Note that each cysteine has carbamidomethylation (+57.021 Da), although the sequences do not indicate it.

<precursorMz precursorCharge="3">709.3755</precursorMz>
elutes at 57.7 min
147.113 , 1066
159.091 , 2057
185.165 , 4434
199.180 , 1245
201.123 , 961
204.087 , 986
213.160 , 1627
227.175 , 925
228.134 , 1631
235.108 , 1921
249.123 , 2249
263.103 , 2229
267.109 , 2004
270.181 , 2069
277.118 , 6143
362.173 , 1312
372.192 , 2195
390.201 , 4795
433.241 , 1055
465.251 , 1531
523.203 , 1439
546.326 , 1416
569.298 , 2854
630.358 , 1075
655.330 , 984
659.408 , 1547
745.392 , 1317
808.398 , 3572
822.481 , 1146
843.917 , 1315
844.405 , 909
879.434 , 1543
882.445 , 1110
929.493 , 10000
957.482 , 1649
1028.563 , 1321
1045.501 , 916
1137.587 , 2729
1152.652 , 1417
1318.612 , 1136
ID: VIGVAAPTVSWYHN[Deamidated]NVELR (confidence 0.95)
Modifications: deamidation on N14
Calculated mass: 2125.0956 Da
Precursor mass error: +4.2 ppm
Intensity explained: 31%
Bonds covered: 10 of 18
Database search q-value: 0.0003
Protein match: non-specific serine/threonine protein kinase (PSYICH_LOCUS4557, A0A9P0CR31)
Location: 8290-8308
Protein's organism: Psylliodes chrysocephalus
Observed mass: 2125.105 Da
Order not shown by the fragments: V1-I2, P7-V9, S10-W11, N15-R19
Matched peaks: y5 (630.358), y6 (745.392), y7 (882.445), y8 (1045.501), y10 (1318.612), y13 2+ (808.398), y14 2+ (843.917), y15 2+ (879.434), y17 2+ (957.482), b2 (213.160), b3 (270.181), a2 (185.165), internal-GVA (228.134), imm W (159.091)

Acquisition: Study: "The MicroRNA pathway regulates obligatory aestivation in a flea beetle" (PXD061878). The analysed material came from Psylliodes chrysocephalus. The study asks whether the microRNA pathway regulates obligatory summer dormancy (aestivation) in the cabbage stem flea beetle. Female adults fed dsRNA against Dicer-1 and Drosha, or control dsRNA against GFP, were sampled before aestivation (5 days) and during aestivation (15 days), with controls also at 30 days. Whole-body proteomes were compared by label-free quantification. Sample details: material: whole body, adult females (pool of 4). The proteins had been digested by trypsin. Instrument used: Q Exactive. Fragmentation used: HCD.